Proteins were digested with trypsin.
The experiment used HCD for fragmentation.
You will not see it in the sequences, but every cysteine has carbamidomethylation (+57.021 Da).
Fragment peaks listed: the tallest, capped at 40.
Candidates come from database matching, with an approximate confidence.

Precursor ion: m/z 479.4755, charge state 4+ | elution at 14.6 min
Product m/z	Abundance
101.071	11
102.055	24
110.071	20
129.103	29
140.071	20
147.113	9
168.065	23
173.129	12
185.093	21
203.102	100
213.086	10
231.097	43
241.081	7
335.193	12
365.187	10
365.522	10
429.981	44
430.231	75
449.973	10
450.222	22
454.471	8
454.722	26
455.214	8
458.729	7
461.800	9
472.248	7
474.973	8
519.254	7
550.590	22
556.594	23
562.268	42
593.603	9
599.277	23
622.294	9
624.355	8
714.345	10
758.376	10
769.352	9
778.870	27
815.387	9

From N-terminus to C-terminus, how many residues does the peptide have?
Peptide length = 16 residues.

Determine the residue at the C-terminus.
Lysine, K.

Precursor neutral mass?
1913.873 Da; that is (m/z − 1.00728) times 4.

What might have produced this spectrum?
{"TEEERPQETTNQHSTK": 0.99}

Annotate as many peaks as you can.
101.071 (imm Q); 102.055 (imm E); 110.071 (imm H); 129.103 (y_1-H2O); 147.113 (y_1); 203.102 (a_2); 213.086 (b_2-H2O); 231.097 (b_2); 335.193 (y_3); 458.729 (y_8²⁺); 472.248 (y_4); 474.973 (prec-H2O⁴⁺); 519.254 (y_13³⁺); 562.268 (y_14³⁺); 714.345 (y_6)